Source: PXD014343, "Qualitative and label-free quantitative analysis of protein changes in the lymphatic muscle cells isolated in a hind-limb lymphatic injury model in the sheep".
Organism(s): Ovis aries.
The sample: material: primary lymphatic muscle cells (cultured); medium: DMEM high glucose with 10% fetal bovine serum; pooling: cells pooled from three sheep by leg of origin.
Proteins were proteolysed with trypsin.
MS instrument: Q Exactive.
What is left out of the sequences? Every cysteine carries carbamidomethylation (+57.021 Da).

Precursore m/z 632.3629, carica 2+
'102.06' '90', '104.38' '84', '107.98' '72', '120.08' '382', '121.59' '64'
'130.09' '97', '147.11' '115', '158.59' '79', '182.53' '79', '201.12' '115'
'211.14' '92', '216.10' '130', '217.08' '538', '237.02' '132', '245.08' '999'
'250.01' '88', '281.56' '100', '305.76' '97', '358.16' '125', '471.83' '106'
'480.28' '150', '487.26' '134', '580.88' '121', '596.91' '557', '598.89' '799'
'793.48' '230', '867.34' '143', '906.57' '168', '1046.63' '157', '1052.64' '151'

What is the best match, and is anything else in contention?
DEILSLISVFK
ID confidence: 99%

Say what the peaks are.
Imm-E 102.06
Imm-F 120.08
y1-17 130.09
y1 147.11
internal LS 201.12
a2 217.08
b2 245.08
b3 358.16
y4 480.28
y7 793.48
y8 906.57

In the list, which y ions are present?
y1, y4, y7 and y8.